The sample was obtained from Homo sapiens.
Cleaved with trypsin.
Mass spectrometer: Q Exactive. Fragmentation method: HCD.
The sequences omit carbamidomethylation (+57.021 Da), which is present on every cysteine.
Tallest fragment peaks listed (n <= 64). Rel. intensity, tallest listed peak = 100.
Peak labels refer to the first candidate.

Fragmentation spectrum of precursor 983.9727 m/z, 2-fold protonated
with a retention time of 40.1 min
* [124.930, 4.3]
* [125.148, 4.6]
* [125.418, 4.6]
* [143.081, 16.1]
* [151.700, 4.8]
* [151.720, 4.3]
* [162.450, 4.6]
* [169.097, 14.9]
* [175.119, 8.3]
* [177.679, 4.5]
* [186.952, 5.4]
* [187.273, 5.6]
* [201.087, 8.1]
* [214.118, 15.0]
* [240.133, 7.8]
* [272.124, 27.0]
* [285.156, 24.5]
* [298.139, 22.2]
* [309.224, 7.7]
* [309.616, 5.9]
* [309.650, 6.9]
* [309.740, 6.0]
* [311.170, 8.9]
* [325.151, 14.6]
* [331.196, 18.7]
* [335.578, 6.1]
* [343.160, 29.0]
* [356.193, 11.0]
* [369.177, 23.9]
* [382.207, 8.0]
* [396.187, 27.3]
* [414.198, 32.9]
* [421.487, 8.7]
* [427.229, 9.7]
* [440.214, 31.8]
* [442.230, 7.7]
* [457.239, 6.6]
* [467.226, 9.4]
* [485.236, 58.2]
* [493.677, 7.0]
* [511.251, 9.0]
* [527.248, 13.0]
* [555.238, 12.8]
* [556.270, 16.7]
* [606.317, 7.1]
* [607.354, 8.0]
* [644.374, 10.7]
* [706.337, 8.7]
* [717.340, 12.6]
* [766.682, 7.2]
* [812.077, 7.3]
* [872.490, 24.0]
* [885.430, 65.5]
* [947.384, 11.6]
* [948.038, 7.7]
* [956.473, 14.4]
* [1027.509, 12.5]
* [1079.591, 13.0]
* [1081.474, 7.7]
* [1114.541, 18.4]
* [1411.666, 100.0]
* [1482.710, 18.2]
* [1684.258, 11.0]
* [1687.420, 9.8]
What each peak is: 1411.666 -> y15 | 885.430 -> y9 | 485.236 -> b6 | 414.198 -> b5 | 343.160 -> b4 | 396.187 -> b5-H2O | 272.124 -> b3 | 285.156 -> int AAAA | 369.177 -> int APAE | 298.139 -> int PAE | 331.196 -> y3 | 1114.541 -> y12 | 1482.710 -> y16 | 556.270 -> b7 | 143.081 -> b2 | 214.118 -> int AAA | 169.097 -> int AP | 325.151 -> b4-H2O | 956.473 -> y10 | 527.248 -> int PAESAA | 555.238 -> int PAAGEE | 717.340 -> y7 | 1027.509 -> y11 | 467.226 -> b6-H2O | 311.170 -> int AAAP | 706.337 -> y15^2 | 201.087 -> int AE | 240.133 -> int AAP | 442.230 -> y4-H2O | 457.239 -> a6
Candidate: AAEAAAAPAESAAPAAGEEPSK
Match confidence: confident
Chemical formula: C82H131N23O33
Precursor error: +1.5 ppm
Share of listed intensity explained: 69%
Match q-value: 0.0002
Source protein: Brain acid soluble protein 1 (BASP1, P80723)
Order not shown by the fragments: P8-E10, P14-A15, A16-E19, P20-K22